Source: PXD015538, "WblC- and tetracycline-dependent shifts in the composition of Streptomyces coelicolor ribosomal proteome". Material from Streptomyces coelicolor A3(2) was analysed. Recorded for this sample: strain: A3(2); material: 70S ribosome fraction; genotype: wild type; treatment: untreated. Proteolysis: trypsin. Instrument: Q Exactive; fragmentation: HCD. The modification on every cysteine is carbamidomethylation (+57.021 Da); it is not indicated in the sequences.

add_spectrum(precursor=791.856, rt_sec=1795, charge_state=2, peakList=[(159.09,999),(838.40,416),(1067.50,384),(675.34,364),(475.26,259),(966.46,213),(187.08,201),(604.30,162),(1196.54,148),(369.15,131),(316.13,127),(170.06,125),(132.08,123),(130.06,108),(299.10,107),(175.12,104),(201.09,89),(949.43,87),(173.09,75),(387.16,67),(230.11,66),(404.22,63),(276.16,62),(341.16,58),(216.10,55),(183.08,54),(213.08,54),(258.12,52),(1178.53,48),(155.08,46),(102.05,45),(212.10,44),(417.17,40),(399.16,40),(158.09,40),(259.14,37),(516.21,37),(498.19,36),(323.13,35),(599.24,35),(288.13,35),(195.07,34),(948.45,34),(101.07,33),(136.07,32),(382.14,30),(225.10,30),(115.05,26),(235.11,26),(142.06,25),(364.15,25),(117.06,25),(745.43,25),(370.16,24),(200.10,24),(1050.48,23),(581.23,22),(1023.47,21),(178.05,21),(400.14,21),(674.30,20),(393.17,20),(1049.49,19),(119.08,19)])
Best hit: EAWETQYAEAQTR [almost certain, 99%]
PTMs: none
Molecular formula: C68H99N19O25
Matched intensity: 79%
Bonds covered: 11 of 12
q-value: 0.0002
Protein match: Small ribosomal subunit protein bS1 (rpsA, Q9S2K5)
Position in protein: 420-432
Taxon: Streptomyces coelicolor
Order taken from the database: E1-A2
Annotation:
mz,ion
159.09,immonium W
838.40,y7
1067.50,y9
675.34,y6
475.26,y4
966.46,y8
604.30,y5
1196.54,y10
369.15,b3-H2O
316.13,WE internal
175.12,y1
201.09,b2
949.43,y8-NH3
173.09,a2
387.16,b3
230.11,TQ internal
404.22,y3
276.16,y2
183.08,b2-H2O
258.12,AW internal
1178.53,y10-H2O
102.05,a1
212.10,TQ-H2O internal
417.17,WET internal
399.16,WET-H2O internal
158.09,y1-NH3
259.14,y2-NH3
516.21,b4
498.19,b4-H2O
599.24,b5-H2O
288.13,WE-CO internal
948.45,y8-H2O
101.07,immonium Q
136.07,immonium Y
235.11,YA internal
364.15,YAE internal
200.10,AQ internal
1050.48,y9-NH3
393.17,TQY internal
1049.49,y9-H2O